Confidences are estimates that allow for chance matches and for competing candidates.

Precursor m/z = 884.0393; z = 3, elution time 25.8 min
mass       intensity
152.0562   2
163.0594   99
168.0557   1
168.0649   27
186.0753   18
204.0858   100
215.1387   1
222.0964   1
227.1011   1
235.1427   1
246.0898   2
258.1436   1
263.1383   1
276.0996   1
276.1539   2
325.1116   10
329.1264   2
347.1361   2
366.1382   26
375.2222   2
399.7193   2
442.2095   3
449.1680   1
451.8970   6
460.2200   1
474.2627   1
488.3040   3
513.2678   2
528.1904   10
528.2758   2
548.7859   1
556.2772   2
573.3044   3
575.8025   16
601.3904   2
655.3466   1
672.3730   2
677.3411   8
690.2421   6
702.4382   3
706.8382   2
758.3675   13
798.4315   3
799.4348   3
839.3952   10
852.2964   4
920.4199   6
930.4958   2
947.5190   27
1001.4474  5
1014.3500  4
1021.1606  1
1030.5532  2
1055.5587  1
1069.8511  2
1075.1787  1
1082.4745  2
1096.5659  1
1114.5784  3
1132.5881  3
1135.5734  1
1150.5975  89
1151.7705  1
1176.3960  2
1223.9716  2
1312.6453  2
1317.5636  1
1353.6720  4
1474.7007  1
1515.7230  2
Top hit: N[Glycan:HexNAc2Hex8]MTLLVEK (probable)
Mods: an N-glycan of composition HexNAc2Hex8 on N1 | Elemental formula: C105H180N12O63S | Theoretical neutral mass: 2649.0971 Da | Mass error: -0.4 ppm | Backbone bonds with an ion: 5 of 7 | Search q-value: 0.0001 | Neutral mass: 2649.096 Da
Interpreted peaks: HexNAc-2H2O oxonium (168.0649), HexNAc-H2O oxonium (186.0753), HexNAc oxonium (204.0858), int(TL) (215.1387), b2 (246.0898), y2-H2O (258.1436), y2 (276.1539), b3-H2O (329.1264), b3 (347.1361), HexHexNAc oxonium (366.1382), y3 (375.2222), b4-H2O (442.2095), Y2^3+ (451.8970), b4 (460.2200), Y0^2+ (474.2627), y4 (488.3040), Hex2HexNAc oxonium (528.1904), b5-NH3 (556.2772), b5 (573.3044), Y1^2+ (575.8025), y5 (601.3904), b6-NH3 (655.3466), b6 (672.3730), Y2^2+ (677.3411), y6 (702.4382), Y3^2+ (758.3675), Y4^2+ (839.3952), Y5^2+ (920.4199), Y0 (947.5190), Y1 (1150.5975), Y2 (1353.6720), Y3 (1515.7230)

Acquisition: The protein sample was treated with trypsin for digestion. Fragmentation was done with HCD.